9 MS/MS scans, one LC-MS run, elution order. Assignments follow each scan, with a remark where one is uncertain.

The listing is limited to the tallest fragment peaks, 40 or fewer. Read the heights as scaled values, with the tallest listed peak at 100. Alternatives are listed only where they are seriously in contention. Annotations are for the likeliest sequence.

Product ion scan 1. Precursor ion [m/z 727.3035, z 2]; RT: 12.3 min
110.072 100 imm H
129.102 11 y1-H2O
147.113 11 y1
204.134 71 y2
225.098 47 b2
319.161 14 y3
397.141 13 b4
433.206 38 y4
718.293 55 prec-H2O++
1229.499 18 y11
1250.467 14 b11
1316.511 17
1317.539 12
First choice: HSGDYTC(+57.02)TVNN(+0.98)GK
Confidence: 0.99
Formula: C58H88N18O24S

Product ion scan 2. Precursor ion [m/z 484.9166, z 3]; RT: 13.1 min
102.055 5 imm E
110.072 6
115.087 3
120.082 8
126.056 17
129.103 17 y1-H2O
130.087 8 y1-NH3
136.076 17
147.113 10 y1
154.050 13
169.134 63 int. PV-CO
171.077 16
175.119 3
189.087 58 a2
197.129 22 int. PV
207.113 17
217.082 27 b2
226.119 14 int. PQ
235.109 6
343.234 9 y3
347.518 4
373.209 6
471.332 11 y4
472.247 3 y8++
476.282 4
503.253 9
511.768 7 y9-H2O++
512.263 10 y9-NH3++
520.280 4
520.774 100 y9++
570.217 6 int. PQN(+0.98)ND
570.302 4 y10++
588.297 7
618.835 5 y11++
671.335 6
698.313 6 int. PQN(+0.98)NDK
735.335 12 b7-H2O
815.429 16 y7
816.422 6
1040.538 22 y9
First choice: SEPVPQN(+0.98)NDKPVK
Confidence: 0.50
Competing matches: SEPVPQNN(+0.98)DKPVK 0.45
Same sequence; the site is what is uncertain.

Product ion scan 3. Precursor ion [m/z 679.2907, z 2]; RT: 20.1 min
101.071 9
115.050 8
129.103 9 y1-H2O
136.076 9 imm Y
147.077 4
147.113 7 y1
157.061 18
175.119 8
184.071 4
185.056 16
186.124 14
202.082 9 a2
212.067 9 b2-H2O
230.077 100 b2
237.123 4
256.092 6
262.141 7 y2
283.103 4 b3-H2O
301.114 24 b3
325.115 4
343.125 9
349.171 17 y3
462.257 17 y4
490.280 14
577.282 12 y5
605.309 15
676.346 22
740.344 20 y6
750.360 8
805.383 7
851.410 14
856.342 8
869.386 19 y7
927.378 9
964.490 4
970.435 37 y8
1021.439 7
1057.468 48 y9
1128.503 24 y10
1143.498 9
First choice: NN(+0.98)ASTEYDLSDK
Confidence: 0.60
Competing matches: N(+0.98)NASTEYDLSDK 0.35
Same sequence; the site is what is uncertain.

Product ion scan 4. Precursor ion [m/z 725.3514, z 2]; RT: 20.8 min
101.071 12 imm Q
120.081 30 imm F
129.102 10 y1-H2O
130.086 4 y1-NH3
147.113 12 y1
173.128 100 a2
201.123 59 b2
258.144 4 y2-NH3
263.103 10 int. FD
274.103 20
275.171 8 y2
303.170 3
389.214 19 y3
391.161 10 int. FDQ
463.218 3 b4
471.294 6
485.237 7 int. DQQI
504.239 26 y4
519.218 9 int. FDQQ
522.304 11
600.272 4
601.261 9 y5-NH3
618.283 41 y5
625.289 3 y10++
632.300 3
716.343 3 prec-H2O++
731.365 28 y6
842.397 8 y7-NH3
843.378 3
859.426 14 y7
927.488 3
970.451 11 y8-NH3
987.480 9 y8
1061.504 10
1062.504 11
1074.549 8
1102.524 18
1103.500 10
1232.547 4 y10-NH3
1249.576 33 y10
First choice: TVFDQQINN(+0.98)NQK
Confidence: 0.90
Competing matches: TVFDQQINNN(+0.98)QK 0.05
Same sequence; the site is what is uncertain.
Formula: C61H96N18O23

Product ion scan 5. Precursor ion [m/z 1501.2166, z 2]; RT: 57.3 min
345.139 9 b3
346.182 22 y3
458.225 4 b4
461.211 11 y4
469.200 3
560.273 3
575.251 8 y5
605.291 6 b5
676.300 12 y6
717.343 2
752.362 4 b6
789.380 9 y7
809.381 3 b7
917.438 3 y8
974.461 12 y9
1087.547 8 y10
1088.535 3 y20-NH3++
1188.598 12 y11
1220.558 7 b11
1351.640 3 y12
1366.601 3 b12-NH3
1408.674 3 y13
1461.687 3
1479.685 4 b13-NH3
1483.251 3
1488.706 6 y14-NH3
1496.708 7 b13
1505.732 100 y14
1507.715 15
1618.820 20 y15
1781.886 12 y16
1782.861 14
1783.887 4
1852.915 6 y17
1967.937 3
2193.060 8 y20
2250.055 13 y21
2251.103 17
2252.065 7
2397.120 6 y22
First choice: TENLFFGPENAYLPGYTLGQLTNN(+0.98)GNR
Confidence: 0.98
Formula: C134H197N35O44

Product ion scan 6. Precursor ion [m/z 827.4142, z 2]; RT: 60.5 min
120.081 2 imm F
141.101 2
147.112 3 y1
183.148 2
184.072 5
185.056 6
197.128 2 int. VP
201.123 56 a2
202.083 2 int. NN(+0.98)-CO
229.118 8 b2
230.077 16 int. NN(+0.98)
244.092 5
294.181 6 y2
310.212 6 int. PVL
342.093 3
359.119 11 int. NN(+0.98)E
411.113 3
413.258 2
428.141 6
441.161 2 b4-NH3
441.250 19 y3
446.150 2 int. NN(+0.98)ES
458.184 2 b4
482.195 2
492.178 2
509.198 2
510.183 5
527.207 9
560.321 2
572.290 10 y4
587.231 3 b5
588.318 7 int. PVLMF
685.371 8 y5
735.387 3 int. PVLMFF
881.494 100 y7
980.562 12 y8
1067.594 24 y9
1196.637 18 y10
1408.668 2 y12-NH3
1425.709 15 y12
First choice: DINN(+0.98)ESVPVLMFFK
Confidence: 0.65
Competing matches: DIN(+0.98)NESVPVLMFFK 0.35
Same sequence; the site is what is uncertain.

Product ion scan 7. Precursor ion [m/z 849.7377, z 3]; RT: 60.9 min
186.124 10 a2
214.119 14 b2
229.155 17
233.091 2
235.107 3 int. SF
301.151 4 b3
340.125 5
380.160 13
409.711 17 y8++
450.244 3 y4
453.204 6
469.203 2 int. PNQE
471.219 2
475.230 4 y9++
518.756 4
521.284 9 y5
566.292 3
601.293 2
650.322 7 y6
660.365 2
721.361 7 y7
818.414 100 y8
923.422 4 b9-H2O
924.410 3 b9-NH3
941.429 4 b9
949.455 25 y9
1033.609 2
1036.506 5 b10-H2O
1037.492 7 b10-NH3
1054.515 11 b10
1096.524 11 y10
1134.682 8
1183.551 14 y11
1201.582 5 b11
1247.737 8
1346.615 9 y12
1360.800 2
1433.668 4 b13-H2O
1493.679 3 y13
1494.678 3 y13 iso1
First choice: NVSPNQEATLFYSFMPAEAFAGR
Confidence: 0.99
Formula: C115H167N29O35S

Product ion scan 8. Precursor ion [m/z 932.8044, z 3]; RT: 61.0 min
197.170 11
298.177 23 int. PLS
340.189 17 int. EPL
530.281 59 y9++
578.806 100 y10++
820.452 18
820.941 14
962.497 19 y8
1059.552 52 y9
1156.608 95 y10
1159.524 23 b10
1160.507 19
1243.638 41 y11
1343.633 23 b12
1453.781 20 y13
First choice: LEN(+0.98)GEFEPLEIAPLSPPPDLPYVMK
Confidence: 0.90
Formula: C130H198N26O40S

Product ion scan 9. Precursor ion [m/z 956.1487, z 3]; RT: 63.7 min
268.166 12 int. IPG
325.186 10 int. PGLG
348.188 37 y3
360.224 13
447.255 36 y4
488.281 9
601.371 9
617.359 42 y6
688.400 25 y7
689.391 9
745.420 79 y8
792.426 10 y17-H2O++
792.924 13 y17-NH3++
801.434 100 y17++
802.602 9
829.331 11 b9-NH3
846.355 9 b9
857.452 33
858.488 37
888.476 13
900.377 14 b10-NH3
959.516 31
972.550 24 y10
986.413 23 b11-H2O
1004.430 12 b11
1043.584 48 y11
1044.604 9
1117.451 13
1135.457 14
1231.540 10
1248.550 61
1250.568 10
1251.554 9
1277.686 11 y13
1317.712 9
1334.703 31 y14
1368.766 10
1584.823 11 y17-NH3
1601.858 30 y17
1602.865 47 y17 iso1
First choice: AGVNMGANMASM(+15.99)IPGLGSFANLGAGIVNSK at M+1
Confidence: 0.70
Competing matches: AGVNMGANMASMIP(+15.99)GLGSFANLGAGIVNSK at M+1 0.20
Same sequence; the site is what is uncertain.

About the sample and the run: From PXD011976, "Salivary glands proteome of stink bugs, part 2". Organism of origin: Nezara viridula. Recorded for this sample: material: salivary glands; sex and stage: mature female; extract: soluble protein extract, trypsin digest. Digestion of the proteins employed trypsin. The mass spectrometer used for acquisition was Q Exactive Plus.